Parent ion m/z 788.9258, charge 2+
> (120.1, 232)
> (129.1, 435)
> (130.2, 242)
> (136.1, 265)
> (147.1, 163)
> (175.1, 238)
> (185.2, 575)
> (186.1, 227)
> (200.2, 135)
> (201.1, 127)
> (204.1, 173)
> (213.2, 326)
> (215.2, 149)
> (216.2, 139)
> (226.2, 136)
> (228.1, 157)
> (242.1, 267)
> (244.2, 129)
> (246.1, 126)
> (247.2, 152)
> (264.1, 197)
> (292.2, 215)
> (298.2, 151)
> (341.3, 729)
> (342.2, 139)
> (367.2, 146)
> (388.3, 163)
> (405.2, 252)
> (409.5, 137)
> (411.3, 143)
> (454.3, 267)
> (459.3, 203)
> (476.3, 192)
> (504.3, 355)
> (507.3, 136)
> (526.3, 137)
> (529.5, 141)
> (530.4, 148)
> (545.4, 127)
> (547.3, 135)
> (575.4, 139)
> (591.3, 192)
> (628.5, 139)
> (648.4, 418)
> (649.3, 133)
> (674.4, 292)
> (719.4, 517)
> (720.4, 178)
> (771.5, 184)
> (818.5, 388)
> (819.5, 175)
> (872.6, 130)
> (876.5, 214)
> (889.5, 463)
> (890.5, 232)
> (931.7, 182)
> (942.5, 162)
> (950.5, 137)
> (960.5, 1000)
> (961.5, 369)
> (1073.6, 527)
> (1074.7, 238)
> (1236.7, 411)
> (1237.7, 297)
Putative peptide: VIQYLAAVAGHSYGK
Assignment confidence: 99%
Precursor error: -2.5 ppm
Bonds covered: 13 of 14
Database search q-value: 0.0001
Protein match: Uncharacterized protein (A0A913XA20)
Protein positions: 184-198
Species: Exaiptasia diaphana
Order not fixed by the main ion series: V1-I2
Ion assignments: y1+ at 147.1 | y2+ at 204.1 | y3+ at 367.2 | y4+ at 454.3 | y5+ at 591.3 | y6+ at 648.4 | y7+ at 719.4 | y8+ at 818.5 | y9+ at 889.5 | y10+ at 960.5 | y11+ at 1073.6 | y12+ at 1236.7 | b2+ at 213.2 | b3+ at 341.3 | b4+ at 504.3 | y1-H2O+ at 129.1 | y10-H2O+ at 942.5 | a2+ at 185.2 | a4+ at 476.3 | Y immonium at 136.1 | y6+ 13C at 649.3 | y7+ 13C at 720.4 | y8+ 13C at 819.5 | y9+ 13C at 890.5 | y10+ 13C at 961.5 | y11+ 13C at 1074.7 | y12+ 13C at 1237.7

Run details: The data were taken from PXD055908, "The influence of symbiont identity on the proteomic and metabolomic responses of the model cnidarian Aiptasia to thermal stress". Derived from Exaiptasia diaphana. Conditions of this sample: material: host tissue fraction (symbionts removed). Proteolysis: trypsin. These are HCD spectra acquired on Orbitrap Fusion Lumos. Low-resolution MS/MS; allow 0.5 m/z on fragment masses.